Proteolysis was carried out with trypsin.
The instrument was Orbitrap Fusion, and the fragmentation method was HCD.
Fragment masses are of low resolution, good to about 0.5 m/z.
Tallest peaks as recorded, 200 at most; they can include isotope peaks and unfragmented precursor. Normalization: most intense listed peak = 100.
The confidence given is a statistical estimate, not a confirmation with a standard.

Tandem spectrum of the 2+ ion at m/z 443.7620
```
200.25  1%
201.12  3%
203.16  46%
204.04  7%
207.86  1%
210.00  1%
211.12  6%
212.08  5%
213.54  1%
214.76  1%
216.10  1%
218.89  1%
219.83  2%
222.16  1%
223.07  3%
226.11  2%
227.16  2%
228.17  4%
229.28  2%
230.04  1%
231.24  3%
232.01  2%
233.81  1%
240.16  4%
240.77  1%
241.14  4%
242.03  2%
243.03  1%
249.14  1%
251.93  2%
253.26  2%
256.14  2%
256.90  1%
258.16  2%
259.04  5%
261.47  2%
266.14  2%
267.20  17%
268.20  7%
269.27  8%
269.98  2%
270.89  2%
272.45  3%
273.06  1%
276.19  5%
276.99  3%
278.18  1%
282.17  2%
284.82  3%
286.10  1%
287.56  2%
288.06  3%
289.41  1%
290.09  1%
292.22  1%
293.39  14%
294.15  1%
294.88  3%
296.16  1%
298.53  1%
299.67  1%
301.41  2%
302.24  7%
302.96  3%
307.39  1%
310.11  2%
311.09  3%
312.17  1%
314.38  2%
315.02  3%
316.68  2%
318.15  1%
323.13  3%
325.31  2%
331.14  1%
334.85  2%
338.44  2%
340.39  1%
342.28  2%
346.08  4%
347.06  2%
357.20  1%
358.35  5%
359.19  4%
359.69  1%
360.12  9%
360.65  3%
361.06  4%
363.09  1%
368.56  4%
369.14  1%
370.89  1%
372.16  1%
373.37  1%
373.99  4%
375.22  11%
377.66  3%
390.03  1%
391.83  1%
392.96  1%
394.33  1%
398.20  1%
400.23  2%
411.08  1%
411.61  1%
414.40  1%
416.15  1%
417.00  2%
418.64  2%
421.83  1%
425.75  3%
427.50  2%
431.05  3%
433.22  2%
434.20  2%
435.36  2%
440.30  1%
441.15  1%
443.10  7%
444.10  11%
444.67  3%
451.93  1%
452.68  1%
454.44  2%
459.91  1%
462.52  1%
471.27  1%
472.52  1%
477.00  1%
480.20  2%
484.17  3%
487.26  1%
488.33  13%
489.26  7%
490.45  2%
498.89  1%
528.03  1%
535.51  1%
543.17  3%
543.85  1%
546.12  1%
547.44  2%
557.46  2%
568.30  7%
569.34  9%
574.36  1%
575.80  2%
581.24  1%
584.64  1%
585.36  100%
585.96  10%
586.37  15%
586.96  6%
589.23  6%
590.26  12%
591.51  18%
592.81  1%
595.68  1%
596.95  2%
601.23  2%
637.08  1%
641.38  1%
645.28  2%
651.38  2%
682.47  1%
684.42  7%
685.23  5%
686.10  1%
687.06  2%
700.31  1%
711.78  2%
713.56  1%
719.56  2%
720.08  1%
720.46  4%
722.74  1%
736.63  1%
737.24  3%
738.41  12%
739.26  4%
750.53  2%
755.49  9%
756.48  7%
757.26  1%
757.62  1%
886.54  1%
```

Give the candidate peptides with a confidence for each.
  MAVPLVTR [near certain, 99%]

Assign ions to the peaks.
203.16 -> b2, 276.19 -> y2, 293.39 -> y5^2, 302.24 -> b3, 375.22 -> y3, 488.33 -> y4, 568.30 -> y5-NH3, 585.36 -> y5, 738.41 -> y7-NH3, 739.26 -> y7-NH3 isotope, 755.49 -> y7

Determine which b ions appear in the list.
b2 and b3.

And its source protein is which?
RNA-binding KH domain-containing protein RCF3 (RCF3, Q8W4B1), residues 569 to 576; number of other genes with the same peptide: 2.

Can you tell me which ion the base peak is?
The peak at m/z 585.36 comes from y5, that is, the last 5 residues (PLVTR), charge 1+.